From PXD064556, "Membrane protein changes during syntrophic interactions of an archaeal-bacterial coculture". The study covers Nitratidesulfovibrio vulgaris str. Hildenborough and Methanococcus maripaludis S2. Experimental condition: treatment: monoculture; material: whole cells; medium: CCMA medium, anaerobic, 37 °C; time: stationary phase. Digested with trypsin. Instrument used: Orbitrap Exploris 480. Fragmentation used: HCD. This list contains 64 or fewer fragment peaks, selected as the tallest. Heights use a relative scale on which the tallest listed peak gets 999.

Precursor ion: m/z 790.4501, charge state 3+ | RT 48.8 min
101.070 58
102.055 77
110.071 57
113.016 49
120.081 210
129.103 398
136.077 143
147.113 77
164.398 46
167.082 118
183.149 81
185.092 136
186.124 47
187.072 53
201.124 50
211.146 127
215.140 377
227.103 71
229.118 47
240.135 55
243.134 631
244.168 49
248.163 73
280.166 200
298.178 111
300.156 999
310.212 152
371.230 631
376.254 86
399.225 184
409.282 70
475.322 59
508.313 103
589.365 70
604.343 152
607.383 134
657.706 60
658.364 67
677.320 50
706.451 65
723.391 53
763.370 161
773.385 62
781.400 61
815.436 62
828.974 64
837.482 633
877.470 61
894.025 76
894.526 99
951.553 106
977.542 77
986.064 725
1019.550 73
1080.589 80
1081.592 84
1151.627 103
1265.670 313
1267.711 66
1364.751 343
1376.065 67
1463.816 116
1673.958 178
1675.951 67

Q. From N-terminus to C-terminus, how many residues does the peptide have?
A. 22 residues.

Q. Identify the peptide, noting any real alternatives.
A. IEGVPSLPLVVNAEFESLVKTK [very strong, 99%]

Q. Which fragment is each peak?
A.
y1	147.113
y2	248.163
y3	376.254
y4	475.322
y8	951.553
y9	1080.589
y10	1151.627
y11	1265.670
y12	1364.751
y13	1463.816
y15	1673.958
y15++	837.482
y16++	894.025
y18++	986.064
b2	243.134
b3	300.156
b4	399.225
y1-H2O	129.103
y13-H2O++	723.391
y15-NH3++	828.974
y18-NH3++	977.542
a2	215.140
a4	371.230
internal PS-H2O	167.082
internal LP-CO	183.149
internal PS	185.092
internal EG	187.072
internal SL	201.124
internal LP	211.146
internal PSL-H2O	280.166
internal PSL	298.178
internal PLV	310.212
internal PLVV	409.282
internal PSLPL	508.313
internal PSLPLV	607.383
imm(E)	102.055
imm(F)	120.081
y16++ isotope	894.526
y9 isotope	1081.592

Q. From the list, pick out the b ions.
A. b2, b3 and b4.